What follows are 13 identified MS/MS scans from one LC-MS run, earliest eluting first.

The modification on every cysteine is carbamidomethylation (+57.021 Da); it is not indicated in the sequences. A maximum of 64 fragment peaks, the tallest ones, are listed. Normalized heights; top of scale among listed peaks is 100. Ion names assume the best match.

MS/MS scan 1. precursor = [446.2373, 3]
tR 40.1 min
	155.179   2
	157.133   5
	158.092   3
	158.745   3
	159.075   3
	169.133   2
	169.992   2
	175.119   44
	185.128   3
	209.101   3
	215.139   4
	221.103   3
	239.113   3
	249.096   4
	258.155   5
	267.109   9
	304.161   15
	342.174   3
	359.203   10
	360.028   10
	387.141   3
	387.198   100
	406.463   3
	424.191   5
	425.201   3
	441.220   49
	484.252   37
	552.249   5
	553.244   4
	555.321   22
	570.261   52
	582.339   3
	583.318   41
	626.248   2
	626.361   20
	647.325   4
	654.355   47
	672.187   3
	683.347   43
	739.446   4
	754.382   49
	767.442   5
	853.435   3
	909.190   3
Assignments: 175.12 [y1]; 304.16 [y2]; 441.22 [y3]; 570.26 [y4]; 683.35 [y5]; 342.17 [y5^2+]; 754.38 [y6]; 258.16 [b2]; 387.20 [b3]; 484.25 [b4]; 583.32 [b5]; 654.36 [b6]; 767.44 [b7]; 158.09 [y1-NH3]; 424.19 [y3-NH3]; 552.25 [y4-H2O]; 359.20 [a3]; 555.32 [a5]; 626.36 [a6]; 739.45 [a7]; 157.13 [int(AL-CO)]; 185.13 [int(AL)]; 239.11 [int(EH-CO)]; 249.10 [int(EH-H2O)]; 267.11 [int(EH)]
Hits:
  RTEPVALEHER, 99%
Elemental formula: C56H93N19O19
Cleavages seen: 9 of 10
Protein: Lysophosphatidylserine lipase ABHD12 (ABHD12, Q8N2K0)
Protein's organism: Homo sapiens
Order taken from the database: R1-T2

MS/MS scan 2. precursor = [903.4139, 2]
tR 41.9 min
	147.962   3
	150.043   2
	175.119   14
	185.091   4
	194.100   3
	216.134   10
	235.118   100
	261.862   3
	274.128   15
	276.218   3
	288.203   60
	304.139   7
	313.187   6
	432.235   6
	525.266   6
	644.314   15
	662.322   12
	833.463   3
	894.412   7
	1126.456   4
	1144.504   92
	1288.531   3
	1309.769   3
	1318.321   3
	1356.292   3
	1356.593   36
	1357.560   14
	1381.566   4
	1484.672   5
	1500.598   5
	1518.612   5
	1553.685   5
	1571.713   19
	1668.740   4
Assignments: 175.12 [y1]; 288.20 [y2]; 1144.50 [y10]; 1356.59 [y12]; 1484.67 [y13]; 1571.71 [y14]; 1668.74 [y15]; 235.12 [b2]; 662.32 [b6]; 1518.61 [b14]; 1553.69 [y14-H2O]; 304.14 [b3-H2O]; 432.24 [b4-H2O]; 644.31 [b6-H2O]; 1288.53 [b12-H2O]; 1500.60 [b14-H2O]; 894.41 [p-H2O^2+]; 185.09 [int(PS)]; 216.13 [int(SK)]; 313.19 [int(PSK)]; 525.27 [int(PSKPD)]
Hits:
  HPSKPDPSGECNPDLR, 90%
Elemental formula: C74H116N24O27S
Cleavages seen: 7 of 15
Protein: Histone-binding protein RBBP4 (RBBP4, Q09028)
Protein's organism: Homo sapiens
Order taken from the database: P5-D6, P7-D14

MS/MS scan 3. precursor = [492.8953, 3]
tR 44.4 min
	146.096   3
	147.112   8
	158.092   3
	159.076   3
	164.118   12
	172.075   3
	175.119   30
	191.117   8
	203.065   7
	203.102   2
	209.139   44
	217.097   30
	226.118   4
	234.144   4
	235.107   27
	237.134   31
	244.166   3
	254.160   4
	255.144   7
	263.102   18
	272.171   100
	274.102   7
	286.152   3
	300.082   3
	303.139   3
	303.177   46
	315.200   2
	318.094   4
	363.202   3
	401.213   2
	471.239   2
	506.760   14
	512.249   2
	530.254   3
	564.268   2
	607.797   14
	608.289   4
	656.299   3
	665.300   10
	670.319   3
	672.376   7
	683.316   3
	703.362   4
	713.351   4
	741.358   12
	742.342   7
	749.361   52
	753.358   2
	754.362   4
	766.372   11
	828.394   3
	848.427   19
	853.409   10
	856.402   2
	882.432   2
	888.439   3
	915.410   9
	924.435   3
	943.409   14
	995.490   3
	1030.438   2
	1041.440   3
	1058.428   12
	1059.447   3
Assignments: 175.12 [y1]; 272.17 [y2]; 401.21 [y3]; 530.25 [y4]; 471.24 [y8^2+]; 506.76 [y9^2+]; 564.27 [y10^2+]; 607.80 [y11^2+]; 665.30 [y12^2+]; 263.10 [b2]; 158.09 [y1-NH3]; 254.16 [y2-H2O]; 255.14 [y2-NH3]; 512.25 [y4-H2O]; 766.37 [y6-NH3]; 853.41 [y7-NH3]; 924.44 [y8-NH3]; 995.49 [y9-NH3]; 656.30 [y12-H2O^2+]; 1059.45 [b10-NH3]; 235.11 [a2]; 274.10 [int(SDA)]; 300.08 [int(DSD-H2O)]; 318.09 [int(DSD)]
Hits:
  FDSDAASPREEPR, 99%
Elemental formula: C61H93N19O24
Cleavages seen: 9 of 12
Protein: HLA class I histocompatibility antigen, B alpha chain (HLA-B, P01889)
Protein's organism: Homo sapiens
Order taken from the database: A6-R9

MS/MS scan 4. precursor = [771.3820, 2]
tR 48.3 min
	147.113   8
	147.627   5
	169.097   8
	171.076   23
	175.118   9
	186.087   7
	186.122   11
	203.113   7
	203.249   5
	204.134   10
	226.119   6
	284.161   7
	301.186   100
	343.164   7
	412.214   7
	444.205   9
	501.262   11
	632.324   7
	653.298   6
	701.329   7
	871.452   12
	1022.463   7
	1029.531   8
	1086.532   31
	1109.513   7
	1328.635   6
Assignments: 147.11 [y1]; 204.13 [y2]; 301.19 [y3]; 501.26 [y5]; 871.45 [y9]; 1029.53 [y11]; 1086.53 [y12]; 1328.64 [y15]; 284.16 [y3-NH3]; 412.21 [y4-H2O]; 653.30 [b9-H2O]; 186.12 [a3]; 186.09 [int(GQ)]
Hits:
  AAAGGQGSAVAAEAEPGK, 90%
Elemental formula: C63H104N20O25
Cleavages seen: 8 of 17
Protein: Egl nine homolog 1 (EGLN1, Q9GZT9)
Protein's organism: Homo sapiens
Order taken from the database: G4-Q6, S8-A9, V10-E13, A14-E15

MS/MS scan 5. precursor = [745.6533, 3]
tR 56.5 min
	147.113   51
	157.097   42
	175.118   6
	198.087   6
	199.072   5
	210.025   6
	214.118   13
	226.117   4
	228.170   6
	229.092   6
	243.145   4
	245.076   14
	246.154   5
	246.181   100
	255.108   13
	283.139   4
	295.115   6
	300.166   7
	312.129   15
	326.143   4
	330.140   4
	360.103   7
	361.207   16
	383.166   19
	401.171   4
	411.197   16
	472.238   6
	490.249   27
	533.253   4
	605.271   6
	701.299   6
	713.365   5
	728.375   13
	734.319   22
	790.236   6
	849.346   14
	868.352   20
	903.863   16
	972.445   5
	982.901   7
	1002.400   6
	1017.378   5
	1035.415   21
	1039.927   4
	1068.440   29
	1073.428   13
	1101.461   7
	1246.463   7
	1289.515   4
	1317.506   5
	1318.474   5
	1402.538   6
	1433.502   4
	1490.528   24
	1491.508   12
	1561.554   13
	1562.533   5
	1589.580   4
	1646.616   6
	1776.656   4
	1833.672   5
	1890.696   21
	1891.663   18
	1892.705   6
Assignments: 147.11 [y1]; 246.18 [y2]; 361.21 [y3]; 490.25 [y4]; 605.27 [y5]; 734.32 [y6]; 849.35 [y7]; 1035.42 [y9]; 868.35 [y15^2+]; 903.86 [y16^2+]; 982.90 [y18^2+]; 1039.93 [y20^2+]; 1068.44 [y21^2+]; 157.10 [b2]; 214.12 [b3]; 228.17 [y2-H2O]; 472.24 [y4-H2O]; 411.20 [b6-H2O]; 229.09 [int(GGGG)]; 245.08 [int(ED)]; 360.10 [int(DED)]
Hits:
  VGGGGTAGGDRWEGEDEDEDVK, 99%
Elemental formula: C90H135N27O40
Cleavages seen: 14 of 21
Protein: Eukaryotic translation initiation factor 3 subunit J (EIF3J, O75822)
Protein's organism: Homo sapiens
Order taken from the database: G5-T6, G8-E13, G14-E15

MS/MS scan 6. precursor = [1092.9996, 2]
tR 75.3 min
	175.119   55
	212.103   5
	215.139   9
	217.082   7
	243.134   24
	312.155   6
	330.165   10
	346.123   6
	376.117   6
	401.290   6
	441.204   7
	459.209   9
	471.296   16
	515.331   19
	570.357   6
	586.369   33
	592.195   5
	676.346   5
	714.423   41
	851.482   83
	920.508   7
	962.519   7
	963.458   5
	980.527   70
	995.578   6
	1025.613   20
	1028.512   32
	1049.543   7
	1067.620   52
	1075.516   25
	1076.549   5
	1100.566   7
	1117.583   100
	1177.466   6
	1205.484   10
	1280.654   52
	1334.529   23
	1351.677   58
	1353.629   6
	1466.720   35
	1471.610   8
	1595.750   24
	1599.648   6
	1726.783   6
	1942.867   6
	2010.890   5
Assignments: 175.12 [y1]; 401.29 [y3]; 515.33 [y4]; 586.37 [y5]; 714.42 [y6]; 851.48 [y7]; 980.53 [y8]; 1117.58 [y9]; 1280.65 [y10]; 1351.68 [y11]; 676.35 [y11^2+]; 1466.72 [y12]; 1595.75 [y13]; 1726.78 [y14]; 1942.87 [y16]; 243.13 [b2]; 330.17 [b3]; 459.21 [b4]; 1205.48 [b10]; 1334.53 [b11]; 1599.65 [b13]; 2010.89 [b17]; 962.52 [y8-H2O]; 1100.57 [y9-NH3]; 312.16 [b3-H2O]; 441.20 [b4-H2O]; 215.14 [a2]; 217.08 [int(ES)]; 346.12 [int(ESE)]; 376.12 [int(MED)]
Hits:
  LESEMEDAYHEHQANLLR, 99%
Elemental formula: C92H141N27O33S
Cleavages seen: 15 of 17
Protein: Splicing factor, proline- and glutamine-rich (SFPQ, P23246)
Protein's organism: Homo sapiens
Order taken from the database: L1-E2

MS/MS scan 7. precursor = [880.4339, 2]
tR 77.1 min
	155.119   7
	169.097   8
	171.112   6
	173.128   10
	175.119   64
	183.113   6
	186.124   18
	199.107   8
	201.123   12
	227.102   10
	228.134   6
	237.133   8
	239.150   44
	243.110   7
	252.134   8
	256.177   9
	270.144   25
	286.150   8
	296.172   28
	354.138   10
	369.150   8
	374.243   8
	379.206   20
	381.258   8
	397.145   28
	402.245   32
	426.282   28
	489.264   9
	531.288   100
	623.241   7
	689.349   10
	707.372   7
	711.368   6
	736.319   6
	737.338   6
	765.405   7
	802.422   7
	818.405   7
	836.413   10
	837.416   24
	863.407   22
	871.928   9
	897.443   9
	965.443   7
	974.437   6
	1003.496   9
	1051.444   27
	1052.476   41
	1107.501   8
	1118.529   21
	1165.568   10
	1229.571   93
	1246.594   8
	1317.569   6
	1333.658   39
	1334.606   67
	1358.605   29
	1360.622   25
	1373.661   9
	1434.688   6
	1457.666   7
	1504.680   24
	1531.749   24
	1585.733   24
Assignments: 175.12 [y1]; 402.25 [y3]; 531.29 [y4]; 1051.44 [y9]; 1504.68 [y13]; 256.18 [b2]; 426.28 [b4]; 1229.57 [b11]; 1358.61 [b12]; 1457.67 [b13]; 1585.73 [b14]; 286.15 [y2-NH3]; 239.15 [b2-NH3]; 296.17 [b3-NH3]; 171.11 [int(GL)]; 228.13 [int(VQ)]
Hits:
  VRGLPWSCSADEVQR, 99%
Elemental formula: C74H118N24O24S
Cleavages seen: 7 of 14
Protein: Heterogeneous nuclear ribonucleoprotein H (HNRNPH1, P31943)
Protein's organism: Homo sapiens
Order taken from the database: V1-R2, G3-L4, P5-W6, S7-D11

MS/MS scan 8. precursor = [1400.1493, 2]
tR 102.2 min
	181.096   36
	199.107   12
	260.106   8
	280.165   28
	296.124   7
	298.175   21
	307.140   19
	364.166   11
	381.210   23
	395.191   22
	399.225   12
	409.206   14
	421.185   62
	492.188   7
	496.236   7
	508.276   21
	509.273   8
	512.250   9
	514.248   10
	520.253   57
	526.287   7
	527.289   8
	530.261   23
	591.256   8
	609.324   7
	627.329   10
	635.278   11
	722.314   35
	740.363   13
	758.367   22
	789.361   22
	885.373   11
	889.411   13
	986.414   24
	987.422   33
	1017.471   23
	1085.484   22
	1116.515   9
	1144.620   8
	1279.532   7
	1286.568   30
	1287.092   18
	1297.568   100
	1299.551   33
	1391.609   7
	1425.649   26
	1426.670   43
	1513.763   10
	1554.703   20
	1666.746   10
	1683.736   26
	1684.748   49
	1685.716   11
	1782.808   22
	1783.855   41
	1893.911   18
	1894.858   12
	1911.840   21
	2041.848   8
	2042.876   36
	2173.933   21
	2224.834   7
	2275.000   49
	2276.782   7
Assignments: 307.14 [y2]; 364.17 [y3]; 421.19 [y4]; 520.25 [y5]; 635.28 [y6]; 722.31 [y7]; 885.37 [y8]; 986.41 [y9]; 1085.48 [y10]; 1297.57 [y12]; 1425.65 [y13]; 1554.70 [y14]; 1683.74 [y15]; 1782.81 [y16]; 526.29 [b5]; 627.33 [b6]; 758.37 [b7]; 889.41 [b8]; 1017.47 [b9]; 1666.75 [y15-NH3]; 409.21 [b4-H2O]; 508.28 [b5-H2O]; 609.32 [b6-H2O]; 740.36 [b7-H2O]; 298.18 [a3]; 1391.61 [p-NH3^2+]; 181.10 [int(PT-H2O)]; 199.11 [int(PT)]; 260.11 [int(MQ)]; 399.23 [int(PTVT)]; 530.26 [int(PTVTM)]; 1684.75 [y15 isotope]
Hits:
  IDPTVTMMQVEEKPDVTYSDVGGCK, 99%
Elemental formula: C118H191N29O43S3
Cleavages seen: 18 of 24
Protein: 26S proteasome regulatory subunit 7 (PSMC2, P35998)
Protein's organism: Homo sapiens
Order taken from the database: I1-V5, P14-D15, C24-K25

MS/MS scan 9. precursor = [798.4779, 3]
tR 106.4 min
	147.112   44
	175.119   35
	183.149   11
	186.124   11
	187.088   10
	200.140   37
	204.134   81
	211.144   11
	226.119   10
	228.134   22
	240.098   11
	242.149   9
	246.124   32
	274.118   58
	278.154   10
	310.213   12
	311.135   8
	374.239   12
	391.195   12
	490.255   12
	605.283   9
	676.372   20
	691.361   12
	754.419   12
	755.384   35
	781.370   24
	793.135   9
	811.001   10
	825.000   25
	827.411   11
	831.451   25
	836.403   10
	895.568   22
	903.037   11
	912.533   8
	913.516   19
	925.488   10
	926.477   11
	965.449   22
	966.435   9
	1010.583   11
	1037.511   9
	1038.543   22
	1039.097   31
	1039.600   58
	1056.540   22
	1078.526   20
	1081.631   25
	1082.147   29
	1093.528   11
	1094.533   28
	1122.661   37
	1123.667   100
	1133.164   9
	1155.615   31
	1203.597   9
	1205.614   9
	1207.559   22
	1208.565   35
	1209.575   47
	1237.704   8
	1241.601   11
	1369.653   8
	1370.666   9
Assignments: 147.11 [y1]; 204.13 [y2]; 374.24 [y4]; 825.00 [b15^2+]; 903.04 [b17^2+]; 1010.58 [b19^2+]; 1039.10 [b20^2+]; 186.12 [y2-H2O]; 1039.60 [b20^2+ isotope]
Hits:
  LHRLPIPRPGEVLGLVGTNGIGK, 90%
Elemental formula: C108H185N33O28
Cleavages seen: 6 of 22
Protein: ATP-binding cassette sub-family E member 1 (ABCE1, P61221)
Protein's organism: Homo sapiens
Order taken from the database: L1-L15, V16-G17, T18-N19

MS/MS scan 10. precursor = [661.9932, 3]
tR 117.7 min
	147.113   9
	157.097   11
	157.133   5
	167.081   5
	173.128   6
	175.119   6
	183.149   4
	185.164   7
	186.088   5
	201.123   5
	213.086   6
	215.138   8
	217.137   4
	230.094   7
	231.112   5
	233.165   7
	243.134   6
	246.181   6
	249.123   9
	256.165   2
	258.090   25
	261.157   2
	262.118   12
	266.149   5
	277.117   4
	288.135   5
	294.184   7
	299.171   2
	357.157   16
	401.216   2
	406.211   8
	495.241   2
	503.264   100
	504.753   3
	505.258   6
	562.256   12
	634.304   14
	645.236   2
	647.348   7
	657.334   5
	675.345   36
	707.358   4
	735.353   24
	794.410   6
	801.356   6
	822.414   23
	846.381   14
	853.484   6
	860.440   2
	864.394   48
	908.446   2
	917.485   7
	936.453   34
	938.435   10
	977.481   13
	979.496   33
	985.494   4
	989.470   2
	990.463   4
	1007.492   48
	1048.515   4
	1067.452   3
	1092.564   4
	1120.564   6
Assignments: 147.11 [y1]; 246.18 [y2]; 406.21 [y3]; 503.26 [y4]; 634.30 [y5]; 735.35 [y6]; 864.39 [y7]; 977.48 [y8]; 1048.52 [y9]; 562.26 [b4]; 675.35 [b5]; 822.41 [b6]; 936.45 [b7]; 1007.49 [b8]; 846.38 [y7-H2O]; 657.33 [b5-H2O]; 990.46 [b8-NH3]; 495.24 [b8-H2O^2+]; 647.35 [a5]; 979.50 [a8]; 186.09 [int(NA)]; 215.14 [int(IE-CO)]; 230.09 [int(PC-CO)]; 233.17 [int(FL-CO)]; 243.13 [int(IE)]; 249.12 [int(EF-CO)]; 258.09 [int(PC)]; 261.16 [int(FL)]; 262.12 [int(FN)]; 277.12 [int(EF)]; 299.17 [int(NAI)]; 357.16 [int(PCV)]
Hits:
  EREFLFNAIETMPCVK, 99%
Elemental formula: C88H138N22O26S2
Cleavages seen: 12 of 15
Protein: Ribonucleoside-diphosphate reductase subunit M2 (RRM2, P31350)
Protein's organism: Homo sapiens
Order taken from the database: E1-F4

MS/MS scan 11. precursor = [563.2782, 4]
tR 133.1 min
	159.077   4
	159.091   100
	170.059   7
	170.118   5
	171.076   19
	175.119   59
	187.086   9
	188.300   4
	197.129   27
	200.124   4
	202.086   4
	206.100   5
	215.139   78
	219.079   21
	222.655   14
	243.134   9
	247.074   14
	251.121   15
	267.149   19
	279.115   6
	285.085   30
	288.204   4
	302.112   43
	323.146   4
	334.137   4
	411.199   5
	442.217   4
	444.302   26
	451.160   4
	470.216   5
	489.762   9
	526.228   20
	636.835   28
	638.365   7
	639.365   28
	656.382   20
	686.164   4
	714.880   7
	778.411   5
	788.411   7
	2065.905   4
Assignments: 175.12 [y1]; 444.30 [y3]; 222.66 [y3^2+]; 656.38 [y5]; 489.76 [y8^2+]; 636.84 [y10^2+]; 714.88 [y12^2+]; 788.41 [y13^2+]; 243.13 [b2]; 638.37 [y5-H2O]; 639.37 [y5-NH3]; 411.20 [b3-H2O]; 526.23 [b4-H2O]; 215.14 [a2]; 219.08 [int(DM-CO)]; 247.07 [int(DM)]; 251.12 [int(MF-CO)]; 279.12 [int(MF)]; 302.11 [int(WD)]; 323.15 [int(ANH)]; 451.16 [int(DMFG)]; 470.22 [int(FANH)]; 159.09 [imm. W]
Hits:
  EIWDMFGVFFANHPDLRR, 90%
Elemental formula: C105H148N28O26S
Cleavages seen: 8 of 17
Protein: NADH dehydrogenase [ubiquinone] iron-sulfur protein 3, mitochondrial (NDUFS3, O75489)
Protein's organism: Homo sapiens
Order taken from the database: E1-I2, W3-M5, G7-V8, A11-H13, P14-D15, L16-R17

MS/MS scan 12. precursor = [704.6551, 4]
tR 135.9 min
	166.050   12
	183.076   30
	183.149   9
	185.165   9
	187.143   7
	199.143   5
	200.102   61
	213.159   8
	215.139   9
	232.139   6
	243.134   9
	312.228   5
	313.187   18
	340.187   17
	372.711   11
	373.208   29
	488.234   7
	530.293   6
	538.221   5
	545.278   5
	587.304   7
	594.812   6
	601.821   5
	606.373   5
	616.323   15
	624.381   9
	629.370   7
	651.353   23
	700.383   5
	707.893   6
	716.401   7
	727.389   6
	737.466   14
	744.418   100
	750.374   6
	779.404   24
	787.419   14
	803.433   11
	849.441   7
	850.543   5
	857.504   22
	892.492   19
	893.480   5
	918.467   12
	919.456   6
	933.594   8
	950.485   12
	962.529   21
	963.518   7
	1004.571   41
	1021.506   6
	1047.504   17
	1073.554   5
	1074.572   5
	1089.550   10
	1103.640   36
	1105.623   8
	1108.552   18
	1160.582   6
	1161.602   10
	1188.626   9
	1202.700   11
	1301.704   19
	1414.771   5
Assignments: 744.42 [y6]; 372.71 [y6^2+]; 857.50 [y7]; 1004.57 [y8]; 1103.64 [y9]; 1202.70 [y10]; 200.10 [b2]; 313.19 [b3]; 727.39 [y6-NH3]; 183.08 [b2-NH3]; 312.23 [int(LVV)]; 340.19 [int(PIE)]
Hits:
  AQLVVIAHDVDPIELVVFLPALCRK, 90%
Elemental formula: C130H215N33O34S
Cleavages seen: 7 of 24
Protein: Large ribosomal subunit protein eL8 (RPL7A, P62424)
Protein's organism: Homo sapiens
Order taken from the database: A1-Q2, V4-L15, P20-K25

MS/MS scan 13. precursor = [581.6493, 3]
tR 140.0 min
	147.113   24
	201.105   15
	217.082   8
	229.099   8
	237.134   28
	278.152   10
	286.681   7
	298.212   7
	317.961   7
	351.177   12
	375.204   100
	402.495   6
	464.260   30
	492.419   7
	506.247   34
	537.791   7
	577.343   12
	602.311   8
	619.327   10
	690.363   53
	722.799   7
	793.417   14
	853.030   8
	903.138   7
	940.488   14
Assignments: 147.11 [y1]; 278.15 [y2]; 375.20 [y3]; 506.25 [y4]; 619.33 [y5]; 690.36 [y6]; 237.13 [b2]; 351.18 [b3]; 464.26 [b4]; 577.34 [b5]; 793.42 [b7]; 940.49 [b8]; 201.11 [int(MP-CO)]; 217.08 [int(TD)]; 229.10 [int(MP)]; 298.21 [int(LAL)]
Hits:
  VHNLITDFLALMPMK, 99%
Elemental formula: C80H131N19O20S2
Cleavages seen: 12 of 14
Protein: Nuclear pore complex protein Nup205 (NUP205, Q92621)
Protein's organism: Homo sapiens
Order taken from the database: V1-H2, T6-D7

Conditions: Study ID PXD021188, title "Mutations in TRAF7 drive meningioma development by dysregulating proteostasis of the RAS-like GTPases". Sample: Homo sapiens. The study asks how loss of the E3 ubiquitin ligase TRAF7, mutated in meningioma, rewires the proteome of primary meningeal cells. These shotgun proteome runs likely compare TRAF7 knockdown (shTRAF7) with GFP control knockdown (shGFP), in triplicate. Tryptic digests of meningeal cells; about 3 µg peptides on an Ultimate 3000 RSLCnano with in-house C18 column and 140 min gradient, coupled to a Q Exactive HF; data-dependent top-16 acquisition, positive mode, HCD. The sample: material: primary meningeal cells; extract: tryptic digest, total proteome. The protease here was trypsin. Which instrument? Q Exactive HF.